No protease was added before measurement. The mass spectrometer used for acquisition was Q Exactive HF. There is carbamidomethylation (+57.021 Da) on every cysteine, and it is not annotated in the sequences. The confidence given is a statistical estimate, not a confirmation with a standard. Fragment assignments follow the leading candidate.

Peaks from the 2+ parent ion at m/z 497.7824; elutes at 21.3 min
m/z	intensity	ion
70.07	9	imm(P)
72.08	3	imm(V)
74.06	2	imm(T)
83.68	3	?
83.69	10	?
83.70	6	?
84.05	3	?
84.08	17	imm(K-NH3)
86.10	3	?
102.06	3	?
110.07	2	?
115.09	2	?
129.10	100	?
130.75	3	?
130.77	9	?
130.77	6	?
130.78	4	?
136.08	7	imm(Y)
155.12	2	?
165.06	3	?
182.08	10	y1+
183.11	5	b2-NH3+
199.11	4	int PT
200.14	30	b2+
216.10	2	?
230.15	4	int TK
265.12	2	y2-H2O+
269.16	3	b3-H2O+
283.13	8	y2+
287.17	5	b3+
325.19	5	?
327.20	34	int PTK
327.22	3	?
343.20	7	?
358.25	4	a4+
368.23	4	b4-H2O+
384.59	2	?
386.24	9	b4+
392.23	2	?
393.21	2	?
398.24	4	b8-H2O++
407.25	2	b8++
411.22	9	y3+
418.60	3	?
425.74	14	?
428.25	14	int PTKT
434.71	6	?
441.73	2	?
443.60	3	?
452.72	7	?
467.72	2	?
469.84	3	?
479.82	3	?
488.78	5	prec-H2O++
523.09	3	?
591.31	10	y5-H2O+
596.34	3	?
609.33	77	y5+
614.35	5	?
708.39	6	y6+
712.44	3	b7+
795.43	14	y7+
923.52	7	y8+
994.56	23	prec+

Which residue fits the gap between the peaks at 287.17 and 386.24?
A difference of 99.07 is observed; it matches valine (V), residue mass 99.07.

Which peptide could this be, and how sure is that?
AKSVPTKTY
Estimated confidence: 0.99

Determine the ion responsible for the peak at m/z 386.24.
The peak at m/z 386.24 is assigned to b4+, which represents the first 4 residues (AKSV), charge 1+.